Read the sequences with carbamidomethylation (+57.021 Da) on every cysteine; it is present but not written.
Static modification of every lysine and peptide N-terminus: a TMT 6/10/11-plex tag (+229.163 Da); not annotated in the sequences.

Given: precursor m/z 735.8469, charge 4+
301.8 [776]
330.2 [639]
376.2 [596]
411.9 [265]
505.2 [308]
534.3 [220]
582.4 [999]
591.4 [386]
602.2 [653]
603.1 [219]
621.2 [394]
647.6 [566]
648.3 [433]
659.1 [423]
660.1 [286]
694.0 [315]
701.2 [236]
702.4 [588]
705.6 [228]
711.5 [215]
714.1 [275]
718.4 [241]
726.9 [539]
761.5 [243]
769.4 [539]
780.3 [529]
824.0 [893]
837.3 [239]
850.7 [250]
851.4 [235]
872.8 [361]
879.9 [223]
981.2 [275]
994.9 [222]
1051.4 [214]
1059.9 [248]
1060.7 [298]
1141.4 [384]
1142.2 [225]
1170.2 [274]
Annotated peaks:
y1 +K 376.2
y2 +E 505.2
y3 +P 602.2
y3(2+) 301.8
y4 +G 659.1
y4(2+) 330.2
y5(2+) +Y 411.9
y10(2+) 702.4
y12(2+) +NE 824.0
b6 981.2
b11(2+) 769.4
b12(2+) +Y 850.7
b15(2+) +GDD 994.9
b16(2+) +M 1059.9
b17(2+) +Y 1141.4
b18(2+) +G 1170.2
b13(2+) or y13(2+) 879.9
y3 13C 603.1
Possible identities:
#1 CVEEAYSLLNEYGDDMYGPEK, 99%
Mods: only the fixed ones
Chemical formula: C123[13C]8H196N26[15N]2O44S2
Share of listed intensity explained: 50%
Backbone bonds with an ion: 10 of 20
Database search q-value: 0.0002
Protein: THUMP domain-containing protein 1 (Thumpd1, Q99J36)
Precursor neutral mass: 2939.358 Da

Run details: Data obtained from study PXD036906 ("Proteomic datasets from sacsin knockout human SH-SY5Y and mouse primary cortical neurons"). Source species: Mus musculus. The study asks how loss of sacsin, the protein mutated in the inherited cerebellar ataxia ARSACS, causes cellular deficits. Sacsin knockout and wild type human SH-SY5Y cells and mouse primary cortical neurons were profiled by proteome, phosphoproteome, kinome and surfaceome analyses. The single run here is a TMT-multiplexed primary neuron proteome search result that combines both genotypes. Enzymatic digestion was performed using trypsin. Fragmentation mode: CID. MS2 resolution: low (0.5 m/z tolerance).